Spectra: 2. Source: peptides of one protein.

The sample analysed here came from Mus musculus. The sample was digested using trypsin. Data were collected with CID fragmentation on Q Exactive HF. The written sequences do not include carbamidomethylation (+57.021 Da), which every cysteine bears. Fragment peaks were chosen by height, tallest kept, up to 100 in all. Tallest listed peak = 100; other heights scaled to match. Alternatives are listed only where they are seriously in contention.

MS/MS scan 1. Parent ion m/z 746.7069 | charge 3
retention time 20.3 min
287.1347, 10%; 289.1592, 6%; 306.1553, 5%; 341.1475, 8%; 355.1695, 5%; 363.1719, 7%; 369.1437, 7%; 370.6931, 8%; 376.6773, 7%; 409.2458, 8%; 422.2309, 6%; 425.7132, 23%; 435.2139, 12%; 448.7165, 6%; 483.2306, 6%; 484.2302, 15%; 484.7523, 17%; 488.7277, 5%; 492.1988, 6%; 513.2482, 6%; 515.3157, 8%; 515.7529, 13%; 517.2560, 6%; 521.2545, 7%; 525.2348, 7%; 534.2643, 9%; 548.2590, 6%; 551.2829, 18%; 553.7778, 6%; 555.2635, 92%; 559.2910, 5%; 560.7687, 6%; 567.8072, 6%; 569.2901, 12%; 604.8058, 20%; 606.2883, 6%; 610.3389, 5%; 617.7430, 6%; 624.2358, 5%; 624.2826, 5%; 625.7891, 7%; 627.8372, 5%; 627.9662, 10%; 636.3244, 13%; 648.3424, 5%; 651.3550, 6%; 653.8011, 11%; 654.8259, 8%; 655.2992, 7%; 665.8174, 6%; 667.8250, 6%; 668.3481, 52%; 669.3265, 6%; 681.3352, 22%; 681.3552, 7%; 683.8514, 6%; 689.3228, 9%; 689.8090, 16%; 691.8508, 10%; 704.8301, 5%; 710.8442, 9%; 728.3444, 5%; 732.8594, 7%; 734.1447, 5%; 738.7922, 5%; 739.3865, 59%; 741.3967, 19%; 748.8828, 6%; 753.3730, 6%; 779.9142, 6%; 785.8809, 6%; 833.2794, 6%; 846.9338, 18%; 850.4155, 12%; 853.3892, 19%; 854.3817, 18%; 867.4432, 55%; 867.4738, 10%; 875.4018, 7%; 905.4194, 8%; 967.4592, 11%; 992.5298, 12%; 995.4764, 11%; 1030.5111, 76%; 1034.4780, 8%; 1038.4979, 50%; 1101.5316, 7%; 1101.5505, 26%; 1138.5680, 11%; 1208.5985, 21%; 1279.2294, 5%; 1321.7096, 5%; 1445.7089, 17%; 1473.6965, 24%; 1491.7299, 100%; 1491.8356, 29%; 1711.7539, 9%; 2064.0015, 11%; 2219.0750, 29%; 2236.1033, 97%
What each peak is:
y5: 555.2635
y6 +L: 668.3481
y7 +A: 739.3865
y8 +Q: 867.4432
y9 +Y: 1030.5111
y9(2+): 515.7529
y10 +A: 1101.5505
y10(2+): 551.2829
y12(2+) +AV: 636.3244
y16(2+): 846.9338
b3 +ASQ: 287.1347
b9: 854.3817
b10 +L: 967.4592
b10(2+): 484.2302
b11 +A: 1038.4979
b12(2+) +V: 569.2901
b13 +A: 1208.5985
b13(2+): 604.8058
b16(2+) +YQA: 785.8809
b21: 2064.0015
y8-NH3: 850.4155
y8-NH3(2+): 425.7132
y13-H2O(2+): 683.8514
b4-NH3: 341.1475
b12-NH3(2+): 560.7687
Leading candidate: ASQASTHGNLAVAYQALGAHDR
Assignment confidence: 99%

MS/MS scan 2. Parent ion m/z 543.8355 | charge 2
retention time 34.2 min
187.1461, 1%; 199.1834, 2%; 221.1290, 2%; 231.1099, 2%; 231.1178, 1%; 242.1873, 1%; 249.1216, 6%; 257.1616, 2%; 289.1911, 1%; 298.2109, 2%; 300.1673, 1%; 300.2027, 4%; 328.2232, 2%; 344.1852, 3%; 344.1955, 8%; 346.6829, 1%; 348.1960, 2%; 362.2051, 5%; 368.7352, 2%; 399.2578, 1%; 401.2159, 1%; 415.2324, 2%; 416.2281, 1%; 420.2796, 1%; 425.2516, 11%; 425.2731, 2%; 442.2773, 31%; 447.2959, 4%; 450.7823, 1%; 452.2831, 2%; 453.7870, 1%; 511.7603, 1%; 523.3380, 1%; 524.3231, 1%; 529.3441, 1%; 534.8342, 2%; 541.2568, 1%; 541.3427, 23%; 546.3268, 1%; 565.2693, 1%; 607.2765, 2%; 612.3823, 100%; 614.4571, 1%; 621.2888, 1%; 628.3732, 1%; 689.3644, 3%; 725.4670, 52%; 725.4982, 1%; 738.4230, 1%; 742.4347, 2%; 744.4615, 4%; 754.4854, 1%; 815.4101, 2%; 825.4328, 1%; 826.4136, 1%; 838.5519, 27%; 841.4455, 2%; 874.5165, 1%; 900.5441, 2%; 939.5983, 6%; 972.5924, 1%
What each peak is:
y4: 442.2773
y5 +V: 541.3427
y6 +A: 612.3823
y7 +I: 725.4670
y8 +L: 838.5519
y9 +T: 939.5983
b2 +FT: 249.1216
b3 +L: 362.2051
b5 +IA: 546.3268
y2-NH3: 257.1616
y4-NH3: 425.2516
y5-NH3: 524.3231
b2-H2O: 231.1099
b3-H2O: 344.1955
a2: 221.1290
precursor-H2O(2+): 534.8342
LIA internal: 298.2109
TLI internal: 328.2232
TLIA internal: 399.2578
Leading candidate: FTLIAVPAVR
Assignment confidence: 99%

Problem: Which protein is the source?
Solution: Tetratricopeptide repeat protein 28 (Ttc28, Q80XJ3).